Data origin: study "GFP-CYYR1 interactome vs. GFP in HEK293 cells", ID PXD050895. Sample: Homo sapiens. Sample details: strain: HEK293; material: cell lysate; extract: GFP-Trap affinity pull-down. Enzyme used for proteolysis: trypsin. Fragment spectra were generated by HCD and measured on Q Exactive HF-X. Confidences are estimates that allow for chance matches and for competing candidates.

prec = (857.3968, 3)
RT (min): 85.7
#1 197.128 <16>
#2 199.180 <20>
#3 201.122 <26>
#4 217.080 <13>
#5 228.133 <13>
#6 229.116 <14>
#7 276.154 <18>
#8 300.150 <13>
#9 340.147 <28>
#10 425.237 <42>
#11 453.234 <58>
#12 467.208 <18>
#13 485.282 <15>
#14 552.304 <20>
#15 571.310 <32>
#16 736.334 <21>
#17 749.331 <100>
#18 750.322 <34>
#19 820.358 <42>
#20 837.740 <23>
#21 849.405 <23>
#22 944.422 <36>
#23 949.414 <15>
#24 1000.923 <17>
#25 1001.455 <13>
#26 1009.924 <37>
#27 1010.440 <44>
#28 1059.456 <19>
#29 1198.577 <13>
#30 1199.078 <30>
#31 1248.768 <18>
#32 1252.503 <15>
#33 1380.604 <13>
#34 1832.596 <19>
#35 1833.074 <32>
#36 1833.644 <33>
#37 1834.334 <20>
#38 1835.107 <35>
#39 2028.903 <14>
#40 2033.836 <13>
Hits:
1. [Gln->pyro-Glu]-QIDLVDNYFVKDTSEAPSSSDEK | 90%
Modifications: cyclisation to pyroglutamate on the N-terminus
Calculated monoisotopic mass: 2569.1708 Da
Precursor mass error: -0.9 ppm
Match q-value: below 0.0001
Taxon: Homo sapiens
Measured neutral mass: 2569.169 Da
Order not shown by the fragments: Q1-D3, D6-Y8, F9-V10, D12-S14, P17-D21, E22-K23
Annotated peaks: 749.331 -> y7, 453.234 -> b4, 820.358 -> y8, 425.237 -> a4, 1009.924 -> y18++, 944.422 -> b8, 340.147 -> b3, 552.304 -> b5, 1059.456 -> y19++, 276.154 -> y2, 1000.923 -> y18-H2O++, 197.128 -> a2, 949.414 -> y9, 1252.503 -> y12, 1380.604 -> y13